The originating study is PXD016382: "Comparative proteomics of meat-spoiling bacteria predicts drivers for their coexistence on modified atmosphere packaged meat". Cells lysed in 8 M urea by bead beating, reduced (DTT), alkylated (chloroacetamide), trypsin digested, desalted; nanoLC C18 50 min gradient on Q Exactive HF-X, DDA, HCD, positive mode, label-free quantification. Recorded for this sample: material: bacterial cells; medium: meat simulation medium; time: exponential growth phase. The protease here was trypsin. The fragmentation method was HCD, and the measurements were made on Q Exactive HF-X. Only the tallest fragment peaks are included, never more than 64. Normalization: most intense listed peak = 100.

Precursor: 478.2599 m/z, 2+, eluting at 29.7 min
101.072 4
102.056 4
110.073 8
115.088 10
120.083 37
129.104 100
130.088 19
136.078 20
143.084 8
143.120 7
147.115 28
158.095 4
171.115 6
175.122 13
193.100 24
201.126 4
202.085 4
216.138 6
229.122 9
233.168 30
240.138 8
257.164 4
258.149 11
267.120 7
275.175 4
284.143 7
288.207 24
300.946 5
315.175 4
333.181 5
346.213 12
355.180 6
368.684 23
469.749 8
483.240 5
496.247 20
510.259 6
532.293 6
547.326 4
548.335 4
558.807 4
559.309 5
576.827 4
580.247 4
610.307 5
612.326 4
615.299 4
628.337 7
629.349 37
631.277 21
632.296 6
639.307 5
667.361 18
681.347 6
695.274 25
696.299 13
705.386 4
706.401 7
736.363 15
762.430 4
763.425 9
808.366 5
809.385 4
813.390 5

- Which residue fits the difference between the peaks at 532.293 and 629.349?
  Here the gap is 97.056, a match for proline (P) with its residue mass of 97.053.

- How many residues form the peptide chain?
  Number of residues: 8.

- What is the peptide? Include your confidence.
  [Gln->pyro-Glu]-QSKPWAQK
Estimated confidence: 0.99
Next best: none

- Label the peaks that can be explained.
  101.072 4 imm(Q)
102.056 4 unknown
110.073 8 unknown
115.088 10 unknown
120.083 37 unknown
129.104 100 y1-H2O
130.088 19 y1-NH3
136.078 20 unknown
143.084 8 unknown
143.120 7 unknown
147.115 28 y1
158.095 4 unknown
171.115 6 unknown
175.122 13 unknown
193.100 24 unknown
201.126 4 unknown
202.085 4 unknown
216.138 6 unknown
229.122 9 unknown
233.168 30 unknown
240.138 8 unknown
257.164 4 y2-H2O
258.149 11 y2-NH3
267.120 7 unknown
275.175 4 y2
284.143 7 unknown
288.207 24 unknown
300.946 5 unknown
315.175 4 y5²⁺
333.181 5 unknown
346.213 12 y3
355.180 6 internal-PWA
368.684 23 unknown
469.749 8 precursor-NH3²⁺
483.240 5 internal-PWAQ
496.247 20 unknown
510.259 6 unknown
532.293 6 y4
547.326 4 unknown
548.335 4 unknown
558.807 4 unknown
559.309 5 unknown
576.827 4 unknown
580.247 4 unknown
610.307 5 b5
612.326 4 y5-NH3
615.299 4 unknown
628.337 7 unknown
629.349 37 y5
631.277 21 unknown
632.296 6 unknown
639.307 5 unknown
667.361 18 unknown
681.347 6 b6
695.274 25 unknown
696.299 13 unknown
705.386 4 unknown
706.401 7 unknown
736.363 15 unknown
762.430 4 unknown
763.425 9 unknown
808.366 5 unknown
809.385 4 unknown
813.390 5 unknown

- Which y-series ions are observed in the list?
  y1, y2, y3, y4 and y5.

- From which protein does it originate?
  DUF1385 domain-containing protein (BTBSAS_100038, A0A2X0RZM5, Brochothrix thermosphacta), residues 44 to 51 (other genes whose proteins hold it: 1).